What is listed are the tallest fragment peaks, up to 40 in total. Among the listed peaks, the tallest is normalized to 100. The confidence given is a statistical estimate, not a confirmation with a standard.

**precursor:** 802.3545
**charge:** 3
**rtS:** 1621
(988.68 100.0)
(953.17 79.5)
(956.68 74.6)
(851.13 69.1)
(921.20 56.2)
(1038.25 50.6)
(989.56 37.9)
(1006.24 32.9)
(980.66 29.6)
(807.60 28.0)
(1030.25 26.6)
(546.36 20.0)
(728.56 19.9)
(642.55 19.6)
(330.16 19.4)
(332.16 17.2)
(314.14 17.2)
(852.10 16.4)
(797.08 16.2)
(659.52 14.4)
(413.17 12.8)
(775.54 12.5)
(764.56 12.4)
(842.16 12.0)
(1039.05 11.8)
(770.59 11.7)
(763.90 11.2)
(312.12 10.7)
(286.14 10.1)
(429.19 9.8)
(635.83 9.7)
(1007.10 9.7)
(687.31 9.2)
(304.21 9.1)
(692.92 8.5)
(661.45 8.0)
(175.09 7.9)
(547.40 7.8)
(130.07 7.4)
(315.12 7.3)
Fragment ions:
* 175.09 = y1
* 286.14 = b3
* 332.16 = y3-17
* 546.36 = b5
* 547.40 = b5 isotope
* 687.31 = b13^2+ or b7-17
* 728.56 = b14-18^2+
* 851.13 = y15^2+
First choice: GLDIFSAFSSMESTMVYSCSSR - weak

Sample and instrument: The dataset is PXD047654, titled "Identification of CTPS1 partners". Origin (species): Homo sapiens. The sample: strain: HEK293T; material: cells; extract: GFP-Trap immunoprecipitate, on-bead tryptic digest. Protease for the digest: trypsin. Precursors were fragmented using HCD; instrument: Orbitrap Fusion. Fragment masses are of low resolution, good to about 0.5 m/z.